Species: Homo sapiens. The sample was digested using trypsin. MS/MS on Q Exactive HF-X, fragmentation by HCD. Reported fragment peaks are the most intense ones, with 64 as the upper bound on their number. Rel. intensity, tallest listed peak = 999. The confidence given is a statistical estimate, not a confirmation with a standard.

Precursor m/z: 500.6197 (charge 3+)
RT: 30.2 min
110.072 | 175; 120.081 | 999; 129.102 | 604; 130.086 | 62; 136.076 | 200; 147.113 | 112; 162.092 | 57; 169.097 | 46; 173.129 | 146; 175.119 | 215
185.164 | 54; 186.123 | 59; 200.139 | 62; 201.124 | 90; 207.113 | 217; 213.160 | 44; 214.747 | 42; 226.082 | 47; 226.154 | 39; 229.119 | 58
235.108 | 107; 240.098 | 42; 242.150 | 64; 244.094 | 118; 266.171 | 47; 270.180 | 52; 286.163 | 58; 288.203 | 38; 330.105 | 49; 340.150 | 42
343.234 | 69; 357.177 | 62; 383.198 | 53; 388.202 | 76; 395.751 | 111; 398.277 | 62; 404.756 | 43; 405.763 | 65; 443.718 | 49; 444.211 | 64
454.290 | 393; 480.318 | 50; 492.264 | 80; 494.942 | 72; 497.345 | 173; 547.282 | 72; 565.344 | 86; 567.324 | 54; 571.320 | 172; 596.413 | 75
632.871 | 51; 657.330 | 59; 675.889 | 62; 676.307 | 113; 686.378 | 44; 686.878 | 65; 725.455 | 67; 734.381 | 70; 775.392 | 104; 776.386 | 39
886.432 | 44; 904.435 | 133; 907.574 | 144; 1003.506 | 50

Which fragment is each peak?
- 147.113: y(1)
- 547.282: y(4)
- 775.392: y(6)
- 388.202: y(6)²⁺
- 904.435: y(7)
- 1003.506: y(8)
- 686.378: y(12)²⁺
- 186.123: b(2)
- 398.277: b(4)
- 497.345: b(5)
- 596.413: b(6)
- 725.455: b(7)
- 129.102: y(1)-H2O
- 130.086: y(1)-NH3
- 886.432: y(7)-H2O
- 443.718: y(7)-H2O²⁺
- 444.211: y(7)-NH3²⁺
- 169.097: b(2)-NH3
- 480.318: b(5)-NH3
- 494.942: p-NH3³⁺
- 270.180: internal GVI
- 686.878: y(12)²⁺ isotope

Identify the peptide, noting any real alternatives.
1. KGVIVVEVEDREK	99%

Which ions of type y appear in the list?
y1, y4, y6, y7, y8 and y12.